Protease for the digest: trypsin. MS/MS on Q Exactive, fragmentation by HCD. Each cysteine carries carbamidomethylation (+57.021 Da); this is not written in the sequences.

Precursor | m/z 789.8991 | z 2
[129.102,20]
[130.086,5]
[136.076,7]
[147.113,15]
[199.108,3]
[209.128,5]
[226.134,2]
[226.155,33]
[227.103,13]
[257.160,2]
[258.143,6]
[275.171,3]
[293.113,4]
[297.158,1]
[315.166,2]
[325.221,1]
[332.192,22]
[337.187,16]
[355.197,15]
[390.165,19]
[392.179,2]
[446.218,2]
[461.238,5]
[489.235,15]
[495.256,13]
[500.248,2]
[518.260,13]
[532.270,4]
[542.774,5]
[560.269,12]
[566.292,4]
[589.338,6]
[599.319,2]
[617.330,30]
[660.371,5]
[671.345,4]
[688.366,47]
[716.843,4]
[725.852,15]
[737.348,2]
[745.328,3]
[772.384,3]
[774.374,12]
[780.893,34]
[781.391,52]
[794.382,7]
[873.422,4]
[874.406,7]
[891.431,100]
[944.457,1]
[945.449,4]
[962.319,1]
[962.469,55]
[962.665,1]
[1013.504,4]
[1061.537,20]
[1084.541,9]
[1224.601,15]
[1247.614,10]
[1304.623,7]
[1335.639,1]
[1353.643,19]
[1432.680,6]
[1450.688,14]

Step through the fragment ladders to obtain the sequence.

The precursor ion at m/z 789.8991 carries charge 2+, so its neutral mass is 1577.784 Da.

Series: y; read from: C-terminus; start: water plus a proton (19.018):
y1 147.113: +128.095 = K
y2 275.171: +128.058 = Q
y3 332.192: +57.021 = G
y4 495.256: +163.064 = Y
y5 566.292: +71.036 = A
y? 794.382: +228.090 = maybe M + P, or N + N; order not shown
y? 891.431: +97.049 = P
y? 962.469: +71.038 = A
y? 1061.537: +99.068 = V
y? 1224.601: +163.064 = Y
y? 1353.643: +129.042 = E
y? 1450.688: +97.045 = P
Beyond the last y ion, up to the whole peptide (MH+): 128.10 = K

From a start of one proton (1.007), the b ions read from the N-terminal end:
b2 226.155: +225.148 = maybe K + P; order not shown
b3 355.197: +129.042 = E
b4 518.260: +163.063 = Y
b5 617.330: +99.070 = V
b6 688.366: +71.036 = A
b? 1013.504: +325.138 = a gap, not read here
b? 1084.541: +71.037 = A
b? 1247.614: +163.073 = Y
b? 1304.623: +57.009 = G
b? 1432.680: +128.057 = Q
Going from the last b ion to the whole peptide (MH+ minus water): 128.10 = K

From these steps alone: KPEYVAP<228.090>AYGQK.

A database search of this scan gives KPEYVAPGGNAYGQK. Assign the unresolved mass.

228.090 Da is GGN, whose residues add up to 228.086.
Peptide mass: 1577.784 Da (calculated).

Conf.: 99%
Fragment ions: 129.102: y1-18, 130.086: y1-17, 136.076: immonium Y, 147.113: y1, 199.108: int. PE-28, 209.128: b2-17, 226.155: b2, 227.103: int. PE, 257.160: y2-18, 258.143: y2-17, 275.171: y2, 293.113: int. EY, 315.166: y3-17, 332.192: y3, 337.187: b3-18, 355.197: b3, 390.165: int. PEY, 392.179: int. EYV, 446.218: y9^2, 489.235: int. PEYV, 495.256: y4, 500.248: b4-18, 518.260: b4, 542.774: b11^2, 560.269: int. PEYVA, 566.292: y5, 589.338: a5, 599.319: b5-18, 617.330: b5, 660.371: a6, 671.345: b6-17, 688.366: b6, 716.843: b14^2, 725.852: y14^2, 780.893: precursor-18^2, 781.391: precursor-17^2, 794.382: y8, 874.406: y9-17, 891.431: y9, 945.449: y10-17, 962.469: y10, 1013.504: b10, 1061.537: y11, 1084.541: b11, 1224.601: y12, 1247.614: b12, 1304.623: b13, 1335.639: y13-18, 1353.643: y13, 1432.680: b14, 1450.688: y14